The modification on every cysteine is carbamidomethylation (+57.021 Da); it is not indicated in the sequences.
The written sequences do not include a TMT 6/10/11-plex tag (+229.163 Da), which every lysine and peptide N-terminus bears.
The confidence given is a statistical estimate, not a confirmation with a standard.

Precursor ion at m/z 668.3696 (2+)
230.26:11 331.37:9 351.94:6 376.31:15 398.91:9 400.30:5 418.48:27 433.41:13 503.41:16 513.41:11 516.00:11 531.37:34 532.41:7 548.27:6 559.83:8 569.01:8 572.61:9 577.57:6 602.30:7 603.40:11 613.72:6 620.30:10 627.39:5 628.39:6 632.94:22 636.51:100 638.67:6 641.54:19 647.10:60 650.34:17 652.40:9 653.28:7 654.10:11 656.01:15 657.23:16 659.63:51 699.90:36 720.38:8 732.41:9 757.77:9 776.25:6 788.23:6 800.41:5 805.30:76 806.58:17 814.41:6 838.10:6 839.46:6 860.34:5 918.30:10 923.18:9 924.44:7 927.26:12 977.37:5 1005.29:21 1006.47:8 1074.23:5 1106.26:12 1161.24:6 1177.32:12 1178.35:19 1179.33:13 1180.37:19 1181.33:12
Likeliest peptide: TSLPAPMFSR [0.99]
Modifications: only the fixed ones; Monoisotopic mass: 1334.7219 Da; Mass error: +2.0 ppm; Neutral mass: 1334.725 Da; Order taken from the database: A5-R10
Peak assignments:
* 805.30 = y7
* 659.63 = p-H2O²⁺
* 531.37 = b3
* 1005.29 = y9
* 503.41 = a3 or y9²⁺
* 513.41 = b3-H2O
* 620.30 = y5-NH3
* 918.30 = y8
* 331.37 = b1
* 1006.47 = y9 M+1
* 532.41 = b3 M+1
* 628.39 = b4
* 788.23 = y7-NH3
* 400.30 = b2-H2O

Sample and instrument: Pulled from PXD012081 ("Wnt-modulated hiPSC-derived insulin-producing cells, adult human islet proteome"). In terms of species, the sample is from Homo sapiens. Experimental condition: run type: fraction series; material: hiPSC-derived pancreatic endocrine cells and adult pancreatic islets (mixed in TMT pool); extract: basic pH reversed-phase peptide fraction. Proteins were proteolysed with trypsin. These are CID spectra acquired on Orbitrap Fusion. Fragments were measured at unit resolution, so match them within 0.5 m/z.